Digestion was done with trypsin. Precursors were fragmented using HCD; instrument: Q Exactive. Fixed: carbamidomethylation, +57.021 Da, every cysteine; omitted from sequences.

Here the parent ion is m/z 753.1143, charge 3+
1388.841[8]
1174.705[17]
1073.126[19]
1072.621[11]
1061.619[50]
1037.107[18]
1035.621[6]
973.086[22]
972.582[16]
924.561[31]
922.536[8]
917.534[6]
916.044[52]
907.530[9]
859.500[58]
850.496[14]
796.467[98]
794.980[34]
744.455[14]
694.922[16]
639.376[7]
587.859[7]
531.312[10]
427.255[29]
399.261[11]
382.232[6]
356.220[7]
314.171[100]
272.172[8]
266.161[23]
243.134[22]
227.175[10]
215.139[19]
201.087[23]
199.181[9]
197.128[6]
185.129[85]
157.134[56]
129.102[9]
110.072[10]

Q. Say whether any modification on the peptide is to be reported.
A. No modification to report.

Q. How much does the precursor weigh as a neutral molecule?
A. Taking the proton mass 1.00728 off the m/z and then multiplying by 3 gives 2256.321 Da.

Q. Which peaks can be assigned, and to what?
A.
ion	m/z
y2+ +PR	272.172
y7+	796.467
y8+ +K	924.561
y9+ +H	1061.619
y9++	531.312
y10+ +I	1174.705
y10++	587.859
y12+ +TL	1388.841
y12++	694.922
y13++ +V	744.455
y14++ +T	794.980
y15++ +E	859.500
y16++ +L	916.044
y17++ +L	972.582
y18++ +E	1037.107
y19++ +A	1072.621
b2+ +IA	185.129
b3+ +E	314.171
b4+ +L	427.255
y8-NH3+	907.530
y15-H2O++	850.496
a2+	157.134
a4+	399.261
int. PV	197.128
int. LL-CO	199.181
int. AE	201.087
int. TL	215.139
int. LL	227.175
int. EL	243.134
int. HK	266.161
int. ELL	356.220
immonium H	110.072
y17++ isotope	973.086
y19++ isotope	1073.126

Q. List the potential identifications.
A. IAELLETVTLIHKPVSLQPR
Assignment confidence: 99%

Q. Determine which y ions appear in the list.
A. y2, y7, y8, y9, y10, y12, y13, y14, y15, y16, y17, y18 and y19.

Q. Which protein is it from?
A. Ubiquitin carboxyl-terminal hydrolase 10 (Usp10, P52479), residues 390 to 409.

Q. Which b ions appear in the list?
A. b2, b3 and b4.

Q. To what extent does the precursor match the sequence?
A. Calculated m/z: 753.1141; error: +0.2 ppm.